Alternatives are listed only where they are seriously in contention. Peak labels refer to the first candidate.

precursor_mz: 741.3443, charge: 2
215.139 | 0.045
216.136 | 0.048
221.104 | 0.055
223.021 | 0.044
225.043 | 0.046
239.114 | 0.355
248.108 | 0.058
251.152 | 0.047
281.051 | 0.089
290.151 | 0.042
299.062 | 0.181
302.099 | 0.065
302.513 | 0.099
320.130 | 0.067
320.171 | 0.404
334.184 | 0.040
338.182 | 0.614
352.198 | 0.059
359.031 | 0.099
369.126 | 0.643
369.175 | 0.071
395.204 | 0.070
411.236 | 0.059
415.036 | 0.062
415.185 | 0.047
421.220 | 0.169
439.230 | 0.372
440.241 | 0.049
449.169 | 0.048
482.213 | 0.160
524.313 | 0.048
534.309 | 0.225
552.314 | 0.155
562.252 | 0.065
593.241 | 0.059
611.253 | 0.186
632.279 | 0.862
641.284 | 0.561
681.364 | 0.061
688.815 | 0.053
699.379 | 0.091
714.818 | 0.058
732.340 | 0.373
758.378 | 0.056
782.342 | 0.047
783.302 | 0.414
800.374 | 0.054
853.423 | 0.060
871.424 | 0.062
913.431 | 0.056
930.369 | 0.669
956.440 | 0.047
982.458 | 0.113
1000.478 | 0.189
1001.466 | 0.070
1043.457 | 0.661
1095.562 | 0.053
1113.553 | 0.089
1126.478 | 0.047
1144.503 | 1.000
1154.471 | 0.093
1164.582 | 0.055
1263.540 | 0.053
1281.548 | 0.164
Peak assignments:
m/z 215.139: internal TL
m/z 221.104: internal HT-H2O
m/z 239.114: internal HT
m/z 251.152: internal LH
m/z 302.099: internal GDE
m/z 320.171: b3-H2O+
m/z 338.182: b3+
m/z 352.198: internal LHT
m/z 369.126: y2+
m/z 411.236: a4+
m/z 415.185: internal GDEL
m/z 421.220: b4-H2O+
m/z 439.230: b4+
m/z 449.169: internal FGDE
m/z 482.213: y3+
m/z 534.309: b5-H2O+
m/z 552.314: b5+
m/z 593.241: y4-H2O+
m/z 611.253: y4+
m/z 632.279: y10-H2O++
m/z 641.284: y10++
m/z 688.815: y11-H2O++
m/z 699.379: b6+
m/z 732.340: p-H2O++
m/z 783.302: y6+
m/z 853.423: b8-H2O+
m/z 871.424: b8+
m/z 930.369: y7+
m/z 982.458: b9-H2O+
m/z 1000.478: b9+
m/z 1043.457: y8+
m/z 1113.553: b10+
m/z 1144.503: y9+
m/z 1263.540: y10-H2O+
m/z 1281.548: y10+
Plausible peptides:
#1 SLHTLFGDELC[Cysteinyl]K [0.90]
Mods: cysteinylation on C11; Chemical formula: C63H100N16O21S2; Monoisotopic mass: 1480.6690 Da; Intensity explained: 83%; Organism: Bos taurus; Precursor neutral mass: 1480.674 Da; Order not fixed by the main ion series: S1-L2, G7-D8, C11-K12

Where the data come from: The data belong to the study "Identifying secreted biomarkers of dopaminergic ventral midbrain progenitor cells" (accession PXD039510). Species sampled: Homo sapiens. The sample: method: label-free LC-MS/MS, Q Exactive HF-X. Proteolytic enzyme: trypsin. These are HCD spectra.